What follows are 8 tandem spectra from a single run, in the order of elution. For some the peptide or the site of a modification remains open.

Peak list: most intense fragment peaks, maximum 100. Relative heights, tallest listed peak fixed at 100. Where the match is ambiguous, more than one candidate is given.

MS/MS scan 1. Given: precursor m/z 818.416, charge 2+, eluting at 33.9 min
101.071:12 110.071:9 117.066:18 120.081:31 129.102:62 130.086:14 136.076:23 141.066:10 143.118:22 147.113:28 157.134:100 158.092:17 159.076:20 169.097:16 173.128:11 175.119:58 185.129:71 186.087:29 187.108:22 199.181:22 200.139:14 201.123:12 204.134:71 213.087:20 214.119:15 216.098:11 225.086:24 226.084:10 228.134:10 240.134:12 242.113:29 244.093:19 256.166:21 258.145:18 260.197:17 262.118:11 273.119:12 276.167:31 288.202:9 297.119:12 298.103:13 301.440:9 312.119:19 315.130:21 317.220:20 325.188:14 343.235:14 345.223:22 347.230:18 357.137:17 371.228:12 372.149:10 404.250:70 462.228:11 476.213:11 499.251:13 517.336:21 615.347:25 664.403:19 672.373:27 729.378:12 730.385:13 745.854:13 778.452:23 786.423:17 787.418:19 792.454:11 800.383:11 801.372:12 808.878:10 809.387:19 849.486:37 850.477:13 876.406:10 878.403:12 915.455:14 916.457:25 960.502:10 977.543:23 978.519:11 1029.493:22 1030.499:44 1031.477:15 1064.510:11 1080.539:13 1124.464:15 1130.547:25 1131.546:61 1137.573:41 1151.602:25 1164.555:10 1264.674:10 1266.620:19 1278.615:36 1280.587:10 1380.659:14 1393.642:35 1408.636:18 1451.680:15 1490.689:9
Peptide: no confident match
Neutral mass: 1634.817 Da

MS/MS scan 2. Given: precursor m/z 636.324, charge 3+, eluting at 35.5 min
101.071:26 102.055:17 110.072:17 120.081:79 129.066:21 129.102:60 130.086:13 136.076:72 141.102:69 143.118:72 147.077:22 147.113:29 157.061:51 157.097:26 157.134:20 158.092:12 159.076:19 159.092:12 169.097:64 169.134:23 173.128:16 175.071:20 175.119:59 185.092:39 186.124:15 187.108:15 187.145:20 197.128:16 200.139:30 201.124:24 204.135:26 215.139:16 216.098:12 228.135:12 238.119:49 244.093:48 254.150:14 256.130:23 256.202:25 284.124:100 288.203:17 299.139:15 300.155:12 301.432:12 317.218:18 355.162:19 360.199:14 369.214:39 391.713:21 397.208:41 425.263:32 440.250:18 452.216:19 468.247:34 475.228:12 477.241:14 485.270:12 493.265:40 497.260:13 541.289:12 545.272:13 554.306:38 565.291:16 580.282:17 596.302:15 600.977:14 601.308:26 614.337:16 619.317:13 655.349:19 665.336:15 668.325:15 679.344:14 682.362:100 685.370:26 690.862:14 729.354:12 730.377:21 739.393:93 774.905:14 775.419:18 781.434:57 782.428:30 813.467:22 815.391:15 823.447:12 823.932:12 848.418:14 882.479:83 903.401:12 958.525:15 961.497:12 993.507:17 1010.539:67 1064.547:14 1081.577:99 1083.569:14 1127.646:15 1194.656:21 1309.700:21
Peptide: SSSPAPADIAQTVQEHLR
Chance of being right: 75%
Neutral mass: 1905.950 Da
Identified fragments:
175.119 → y1
288.203 → y2
425.263 → y3
554.306 → y4
682.362 → y5
781.434 → y6
882.479 → y7
1010.539 → y8
1081.577 → y9
541.289 → y9^2
1194.656 → y10
1309.700 → y11
655.349 → y11^2
690.862 → y12^2
739.393 → y13^2
774.905 → y14^2
823.447 → y15^2
175.071 → b2
158.092 → y1-NH3
665.336 → y5-NH3
993.507 → y8-NH3
497.260 → y8-NH3^2
1064.547 → y9-NH3
730.377 → y13-H2O^2
157.061 → b2-H2O
244.093 → b3-H2O
580.282 → b7-H2O
147.077 → a2
238.119 → internal SPA-H2O
256.130 → internal SPA
284.124 → internal PAD
300.155 → internal ADI
355.162 → internal APAD
397.208 → internal PADI
452.216 → internal PAPAD
468.247 → internal PADIA
596.302 → internal PADIAQ
101.071 → imm. Q
102.055 → imm. E
110.072 → imm. H

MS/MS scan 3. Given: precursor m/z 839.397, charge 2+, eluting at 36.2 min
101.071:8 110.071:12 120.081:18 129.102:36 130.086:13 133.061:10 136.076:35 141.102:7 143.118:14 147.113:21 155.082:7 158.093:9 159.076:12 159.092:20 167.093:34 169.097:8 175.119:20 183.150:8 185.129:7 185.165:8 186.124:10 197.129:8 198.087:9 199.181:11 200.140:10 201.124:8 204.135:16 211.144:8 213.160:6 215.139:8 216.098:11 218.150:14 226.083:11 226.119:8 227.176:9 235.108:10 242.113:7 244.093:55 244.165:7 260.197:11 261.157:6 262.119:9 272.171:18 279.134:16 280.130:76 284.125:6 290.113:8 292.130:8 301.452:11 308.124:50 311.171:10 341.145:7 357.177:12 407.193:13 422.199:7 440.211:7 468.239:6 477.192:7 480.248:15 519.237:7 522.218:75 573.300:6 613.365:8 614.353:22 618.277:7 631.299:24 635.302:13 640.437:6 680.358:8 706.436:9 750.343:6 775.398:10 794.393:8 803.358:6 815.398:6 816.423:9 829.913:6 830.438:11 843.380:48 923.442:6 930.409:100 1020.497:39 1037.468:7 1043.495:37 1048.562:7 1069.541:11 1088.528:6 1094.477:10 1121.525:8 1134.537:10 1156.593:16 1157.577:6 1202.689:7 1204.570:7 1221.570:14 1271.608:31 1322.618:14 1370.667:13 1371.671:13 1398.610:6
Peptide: [Carbamidomethyl]-SYVDLISPDC[Carbamidomethyl]QAPR
Chance of being right: 70%
Neutral mass: 1676.779 Da
Identified fragments:
175.119 → y1
272.171 → y2
631.299 → y5
843.380 → y7
930.409 → y8
1043.495 → y9
1271.608 → y11
1370.667 → y12
308.124 → b2
407.193 → b3
522.218 → b4
635.302 → b5
158.093 → y1-NH3
290.113 → b2-H2O
280.130 → a2
101.071 → imm. Q
136.076 → imm. Y
1371.671 → y12 M+1

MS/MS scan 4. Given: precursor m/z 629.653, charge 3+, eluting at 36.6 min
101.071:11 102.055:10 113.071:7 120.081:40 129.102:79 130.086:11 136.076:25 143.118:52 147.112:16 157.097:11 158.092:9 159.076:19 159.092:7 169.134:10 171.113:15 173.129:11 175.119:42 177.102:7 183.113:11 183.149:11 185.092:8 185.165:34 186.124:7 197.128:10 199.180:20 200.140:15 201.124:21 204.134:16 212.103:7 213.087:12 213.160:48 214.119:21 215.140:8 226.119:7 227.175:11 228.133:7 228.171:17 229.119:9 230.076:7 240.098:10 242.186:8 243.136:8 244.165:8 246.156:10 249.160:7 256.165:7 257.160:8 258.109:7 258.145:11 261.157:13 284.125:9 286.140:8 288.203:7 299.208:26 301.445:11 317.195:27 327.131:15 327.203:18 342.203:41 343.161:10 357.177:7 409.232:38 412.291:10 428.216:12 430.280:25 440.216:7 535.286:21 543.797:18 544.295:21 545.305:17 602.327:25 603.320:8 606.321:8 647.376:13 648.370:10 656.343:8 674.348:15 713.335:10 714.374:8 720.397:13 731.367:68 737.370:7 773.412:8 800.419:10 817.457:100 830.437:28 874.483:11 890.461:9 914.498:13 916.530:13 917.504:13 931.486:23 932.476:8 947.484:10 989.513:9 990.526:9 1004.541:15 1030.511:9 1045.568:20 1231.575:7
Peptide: GVGIISEGNETVED[Carbamidomethyl]IAAR
Chance of being right: 35%
Also possible: GVGIISEGNETVE[Carbamidomethyl]DIAAR [35%]
Too few site-determining ions to place the modification firmly.
Neutral mass: 1885.937 Da
Identified fragments (top candidate):
175.119 → y1
246.156 → y2
317.195 → y3
430.280 → y4
602.327 → y5
731.367 → y6
830.437 → y7
931.486 → y8
157.097 → b2
214.119 → b3
327.203 → b4
158.092 → y1-NH3
129.102 → a2
186.124 → a3
299.208 → a4
256.165 → internal IAA
357.177 → internal D[Carbamidomethyl]IA
428.216 → internal D[Carbamidomethyl]IAA
102.055 → imm. E

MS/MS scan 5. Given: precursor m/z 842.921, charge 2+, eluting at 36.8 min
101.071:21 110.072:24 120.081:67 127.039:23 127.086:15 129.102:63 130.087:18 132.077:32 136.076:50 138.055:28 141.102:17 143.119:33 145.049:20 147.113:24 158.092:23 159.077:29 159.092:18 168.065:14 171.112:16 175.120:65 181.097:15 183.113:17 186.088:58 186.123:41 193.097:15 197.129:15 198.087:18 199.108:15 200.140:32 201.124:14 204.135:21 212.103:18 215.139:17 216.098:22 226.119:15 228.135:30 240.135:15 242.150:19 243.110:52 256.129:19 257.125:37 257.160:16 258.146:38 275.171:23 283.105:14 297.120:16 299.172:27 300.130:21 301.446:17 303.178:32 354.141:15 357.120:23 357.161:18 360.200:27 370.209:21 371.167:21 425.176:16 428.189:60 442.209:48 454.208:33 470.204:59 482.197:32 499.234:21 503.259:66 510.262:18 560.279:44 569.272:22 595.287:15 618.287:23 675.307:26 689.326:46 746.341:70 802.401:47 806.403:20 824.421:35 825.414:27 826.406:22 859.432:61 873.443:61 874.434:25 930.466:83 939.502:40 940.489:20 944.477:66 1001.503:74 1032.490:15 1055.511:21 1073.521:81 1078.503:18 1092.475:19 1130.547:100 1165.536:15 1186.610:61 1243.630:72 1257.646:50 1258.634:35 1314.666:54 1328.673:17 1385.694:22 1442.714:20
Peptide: GQNAALEAAIAD[Carbamidomethyl]AEQR
Chance of being right: 35%
Also possible: GQNAALEAAIADAE[Carbamidomethyl]QR [35%]
Too few site-determining ions to place the modification firmly.
Neutral mass: 1683.827 Da
Identified fragments (top candidate):
175.120 → y1
303.178 → y2
503.259 → y4
675.307 → y5
746.341 → y6
859.432 → y7
930.466 → y8
1001.503 → y9
1130.547 → y10
1243.630 → y11
1314.666 → y12
1385.694 → y13
186.088 → b2
300.130 → b3
371.167 → b4
442.209 → b5
826.406 → b9
283.105 → b3-NH3
354.141 → b4-NH3
425.176 → b5-NH3
158.092 → a2
257.125 → internal NAA
370.209 → internal NAAL
101.071 → imm. Q

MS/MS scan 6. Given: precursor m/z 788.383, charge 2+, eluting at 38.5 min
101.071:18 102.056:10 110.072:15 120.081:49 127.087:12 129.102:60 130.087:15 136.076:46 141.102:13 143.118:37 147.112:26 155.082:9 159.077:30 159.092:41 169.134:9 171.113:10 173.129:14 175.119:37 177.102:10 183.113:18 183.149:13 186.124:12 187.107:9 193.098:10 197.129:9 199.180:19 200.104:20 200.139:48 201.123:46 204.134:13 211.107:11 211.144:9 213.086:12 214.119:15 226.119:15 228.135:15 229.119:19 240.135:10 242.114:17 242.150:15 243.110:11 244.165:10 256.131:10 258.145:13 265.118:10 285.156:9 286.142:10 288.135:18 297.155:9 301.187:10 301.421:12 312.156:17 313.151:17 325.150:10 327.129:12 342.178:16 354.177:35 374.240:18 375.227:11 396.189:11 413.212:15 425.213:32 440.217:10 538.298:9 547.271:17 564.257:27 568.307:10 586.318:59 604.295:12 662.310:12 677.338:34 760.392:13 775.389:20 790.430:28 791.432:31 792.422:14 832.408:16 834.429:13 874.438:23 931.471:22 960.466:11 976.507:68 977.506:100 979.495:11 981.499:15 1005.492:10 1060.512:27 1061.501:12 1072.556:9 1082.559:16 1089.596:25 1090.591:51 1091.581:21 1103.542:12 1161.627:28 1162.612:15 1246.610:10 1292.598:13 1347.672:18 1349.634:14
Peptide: EVTWEVLDGD[Carbamidomethyl]VEK
Chance of being right: 40%
Also possible: EVTWE[Carbamidomethyl]VLDGDVEK [20%]; EVTWEVLD[Carbamidomethyl]GDVEK [5%]
Too few site-determining ions to place the modification firmly.
Neutral mass: 1574.751 Da
Identified fragments (top candidate):
147.112 → y1
375.227 → y3
547.271 → y4
604.295 → y5
832.408 → y7
931.471 → y8
1060.512 → y9
1246.610 → y10
229.119 → b2
129.102 → y1-H2O
130.087 → y1-NH3
258.145 → y2-H2O
211.107 → b2-H2O
312.156 → b3-H2O
102.056 → a1
201.123 → a2
159.092 → imm. W

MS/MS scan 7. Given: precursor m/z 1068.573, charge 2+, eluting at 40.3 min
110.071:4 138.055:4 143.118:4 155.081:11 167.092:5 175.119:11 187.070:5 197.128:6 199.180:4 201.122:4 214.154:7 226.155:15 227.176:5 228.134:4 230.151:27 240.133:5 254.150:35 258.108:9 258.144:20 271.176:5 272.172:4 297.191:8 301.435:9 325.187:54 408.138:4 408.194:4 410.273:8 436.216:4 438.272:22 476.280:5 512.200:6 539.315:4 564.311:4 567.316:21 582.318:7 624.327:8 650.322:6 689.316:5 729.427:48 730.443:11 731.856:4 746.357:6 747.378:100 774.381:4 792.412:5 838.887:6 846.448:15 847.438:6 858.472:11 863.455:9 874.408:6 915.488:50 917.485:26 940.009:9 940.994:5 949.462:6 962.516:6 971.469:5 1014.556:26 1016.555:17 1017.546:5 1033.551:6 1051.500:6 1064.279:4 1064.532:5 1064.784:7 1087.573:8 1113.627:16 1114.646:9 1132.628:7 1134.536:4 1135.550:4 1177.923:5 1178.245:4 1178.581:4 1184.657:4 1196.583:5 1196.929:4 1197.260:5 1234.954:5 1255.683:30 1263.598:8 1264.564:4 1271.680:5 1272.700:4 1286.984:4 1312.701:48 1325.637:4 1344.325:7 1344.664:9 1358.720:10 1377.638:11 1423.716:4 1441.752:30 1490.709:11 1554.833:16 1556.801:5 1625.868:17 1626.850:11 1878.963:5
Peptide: [Carbamidomethyl]-SLPGVAIEGPAAVAVPGPAYSR
Chance of being right: 60%
Neutral mass: 2135.131 Da
Identified fragments:
175.119 → y1
650.322 → y6
747.378 → y7
846.448 → y8
917.485 → y9
1016.555 → y10
1255.683 → y13
1312.701 → y14
1441.752 → y15
1554.833 → y16
1625.868 → y17
940.009 → y20^2
258.144 → b2
582.318 → b6
240.133 → b2-H2O
564.311 → b6-H2O
863.455 → b9-H2O
1272.700 → b14-H2O
230.151 → a2
228.134 → internal GVA
254.150 → internal PGV
325.187 → internal PGVA
438.272 → internal PGVAI
567.316 → internal PGVAIE

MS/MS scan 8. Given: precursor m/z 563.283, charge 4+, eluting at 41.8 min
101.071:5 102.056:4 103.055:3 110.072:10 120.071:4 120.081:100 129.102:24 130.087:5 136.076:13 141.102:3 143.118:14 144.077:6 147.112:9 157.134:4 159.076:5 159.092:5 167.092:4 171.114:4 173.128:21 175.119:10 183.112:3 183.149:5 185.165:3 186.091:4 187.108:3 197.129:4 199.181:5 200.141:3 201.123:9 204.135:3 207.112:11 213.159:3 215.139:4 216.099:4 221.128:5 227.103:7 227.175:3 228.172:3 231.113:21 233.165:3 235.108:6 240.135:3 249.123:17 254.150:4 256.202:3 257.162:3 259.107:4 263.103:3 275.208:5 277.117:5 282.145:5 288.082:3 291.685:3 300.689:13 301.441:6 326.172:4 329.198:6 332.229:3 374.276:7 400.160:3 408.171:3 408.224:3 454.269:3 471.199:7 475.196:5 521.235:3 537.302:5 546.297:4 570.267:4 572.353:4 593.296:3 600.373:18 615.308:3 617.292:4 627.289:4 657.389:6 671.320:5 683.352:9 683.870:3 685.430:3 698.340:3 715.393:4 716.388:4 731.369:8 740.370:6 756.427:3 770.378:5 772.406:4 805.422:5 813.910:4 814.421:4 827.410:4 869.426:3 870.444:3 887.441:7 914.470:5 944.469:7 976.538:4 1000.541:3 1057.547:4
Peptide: EFFSLFDHAVLGD[Carbamidomethyl]DPEVKK
Chance of being right: 45%
Also possible: EFFSLFDHAVLGDD[Carbamidomethyl]PEVKK [20%]
Too few site-determining ions to place the modification firmly.
Neutral mass: 2249.103 Da
Identified fragments (top candidate):
147.112 → y1
275.208 → y2
374.276 → y3
600.373 → y5
300.689 → y5^2
715.393 → y6
887.441 → y7
944.469 → y8
1057.547 → y9
740.370 → y13^2
813.910 → y14^2
870.444 → y15^2
277.117 → b2
129.102 → y1-H2O
130.087 → y1-NH3
291.685 → y5-H2O^2
869.426 → y7-H2O
731.369 → y13-H2O^2
259.107 → b2-H2O
102.056 → a1
249.123 → a2
326.172 → internal PEV
400.160 → internal FDH
471.199 → internal FDHA
110.072 → imm. H
120.081 → imm. F

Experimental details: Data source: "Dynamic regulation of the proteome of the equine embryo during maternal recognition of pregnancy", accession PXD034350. Source species: Equus caballus. The sample: material: embryo (conceptus). The proteins were cleaved with trypsin. Spectra were acquired by HCD fragmentation; the instrument was Q Exactive HF.